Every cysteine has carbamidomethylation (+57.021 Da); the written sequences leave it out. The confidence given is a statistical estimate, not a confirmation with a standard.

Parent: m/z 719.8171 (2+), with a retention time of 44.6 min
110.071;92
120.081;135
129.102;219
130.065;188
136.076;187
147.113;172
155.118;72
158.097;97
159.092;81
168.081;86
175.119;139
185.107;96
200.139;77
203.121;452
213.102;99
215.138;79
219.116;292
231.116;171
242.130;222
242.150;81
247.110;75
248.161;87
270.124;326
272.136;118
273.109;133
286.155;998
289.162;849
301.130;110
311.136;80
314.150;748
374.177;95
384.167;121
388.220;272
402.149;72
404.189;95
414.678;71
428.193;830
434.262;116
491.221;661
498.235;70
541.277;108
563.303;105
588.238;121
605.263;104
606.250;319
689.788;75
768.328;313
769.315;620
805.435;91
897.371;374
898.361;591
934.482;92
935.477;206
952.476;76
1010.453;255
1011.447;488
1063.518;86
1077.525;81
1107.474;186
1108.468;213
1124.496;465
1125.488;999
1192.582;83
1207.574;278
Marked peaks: 136.08 Imm-Y; 159.09 Imm-W; 175.12 y(1); 272.14 y(2)-NH3; 286.16 a(2); 289.16 y(2); 301.13 WN internal; 314.15 b(2); 404.19 y(3); 428.19 b(3); 491.22 y(4); 541.28 b(4); 588.24 y(5)-H2O; 606.25 y(5); 769.32 y(6); 898.36 y(7); 1011.45 y(8); 1107.47 y(9)-H2O; 1125.49 y(9)
Suggested sequence: (+26)-TWNLEYDSDNR
ID confidence: 0.80
Observed mass: 1437.620 Da

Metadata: Origin (species): Prevotella intermedia ATCC 25611 = DSM 20706. The sample: strain: ATCC 25611. The proteins underwent trypsin digestion. MS used: Orbitrap Fusion Lumos.